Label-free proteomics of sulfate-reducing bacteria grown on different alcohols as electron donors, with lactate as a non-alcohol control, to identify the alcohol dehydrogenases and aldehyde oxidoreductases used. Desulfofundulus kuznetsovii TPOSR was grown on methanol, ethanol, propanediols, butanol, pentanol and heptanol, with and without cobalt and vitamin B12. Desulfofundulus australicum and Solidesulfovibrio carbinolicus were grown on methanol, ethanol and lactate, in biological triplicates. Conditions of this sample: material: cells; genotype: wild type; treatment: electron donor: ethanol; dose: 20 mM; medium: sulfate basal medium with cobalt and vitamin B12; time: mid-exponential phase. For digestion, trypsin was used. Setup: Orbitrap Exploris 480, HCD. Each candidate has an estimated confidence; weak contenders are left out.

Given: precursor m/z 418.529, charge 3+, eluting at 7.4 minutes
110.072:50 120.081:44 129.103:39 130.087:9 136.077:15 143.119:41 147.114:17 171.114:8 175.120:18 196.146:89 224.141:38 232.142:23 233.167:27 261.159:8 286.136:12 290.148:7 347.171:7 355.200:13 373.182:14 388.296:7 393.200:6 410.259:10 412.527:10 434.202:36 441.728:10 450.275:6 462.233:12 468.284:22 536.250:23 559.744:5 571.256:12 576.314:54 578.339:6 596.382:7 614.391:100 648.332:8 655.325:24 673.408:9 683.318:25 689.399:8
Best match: RSEYFHSDGR
Match probability: 0.99
Modified residues: none; Elemental formula: C53H76N18O18; Calculated monoisotopic mass: 1252.5585 Da; Share of listed intensity explained: 36%; Backbone bonds with an ion: 7 of 9; Precursor neutral mass: 1252.565 Da
Matched peaks: 175.120 (y1) | 232.142 (y2) | 347.171 (y3) | 434.202 (y4) | 571.256 (y5) | 286.136 (y5^2+) | 373.182 (b3) | 536.250 (b4) | 683.318 (b5) | 655.325 (a5) | 412.527 (precursor-H2O^3+) | 110.072 (imm(H)) | 120.081 (imm(F)) | 136.077 (imm(Y))